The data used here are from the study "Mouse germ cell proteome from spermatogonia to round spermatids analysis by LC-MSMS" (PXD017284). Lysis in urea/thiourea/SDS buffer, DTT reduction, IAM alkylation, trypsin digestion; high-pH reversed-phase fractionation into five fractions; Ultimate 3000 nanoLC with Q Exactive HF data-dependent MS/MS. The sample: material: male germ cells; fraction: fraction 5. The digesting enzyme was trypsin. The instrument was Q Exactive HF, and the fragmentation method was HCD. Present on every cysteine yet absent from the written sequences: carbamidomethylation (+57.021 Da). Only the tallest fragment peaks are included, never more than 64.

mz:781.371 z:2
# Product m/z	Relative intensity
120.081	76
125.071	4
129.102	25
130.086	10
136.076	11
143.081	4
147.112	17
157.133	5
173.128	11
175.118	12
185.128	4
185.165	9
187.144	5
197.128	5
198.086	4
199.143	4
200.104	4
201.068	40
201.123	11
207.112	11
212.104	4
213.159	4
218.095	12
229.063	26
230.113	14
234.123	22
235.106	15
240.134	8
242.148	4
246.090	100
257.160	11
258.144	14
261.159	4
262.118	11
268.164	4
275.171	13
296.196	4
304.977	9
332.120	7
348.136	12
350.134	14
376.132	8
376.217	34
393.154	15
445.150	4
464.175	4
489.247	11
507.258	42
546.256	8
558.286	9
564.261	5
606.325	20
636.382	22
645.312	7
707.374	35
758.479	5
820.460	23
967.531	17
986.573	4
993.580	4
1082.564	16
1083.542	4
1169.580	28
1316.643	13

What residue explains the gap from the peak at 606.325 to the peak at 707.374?
Gap of 101.049 observed, consistent with residue mass 101.048 for threonine (T).

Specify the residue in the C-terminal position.
K, that is, lysine.

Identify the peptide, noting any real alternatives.
MNFSDFLTVMTQK
How sure: secure, 99%
Not ruled out: none close

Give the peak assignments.
246.090 is b2, 120.081 is imm(F), 507.258 is y4, 707.374 is y6, 376.217 is y3, 1169.580 is y10, 229.063 is b2-NH3, 129.102 is y1-H2O, 820.460 is y7, 234.123 is NF-CO internal, 606.325 is y5, 967.531 is y8, 147.112 is y1, 1082.564 is y9, 235.106 is FS internal, 393.154 is b3, 230.113 is TQ internal, 350.134 is FSD internal, 258.144 is y2-NH3, 275.171 is y2, 1316.643 is y11, 218.095 is a2, 489.247 is y4-H2O, 262.118 is NF internal, 173.128 is TV-CO internal, 201.123 is TV internal, 207.112 is FS-CO internal, 257.160 is y2-H2O, 130.086 is y1-NH3, 376.132 is b3-NH3, 332.120 is FSD-H2O internal, 261.159 is FL internal, 212.104 is TQ-H2O internal, 464.175 is NFSD internal

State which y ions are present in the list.
y1, y2, y3, y4, y5, y6, y7, y8, y9, y10 and y11.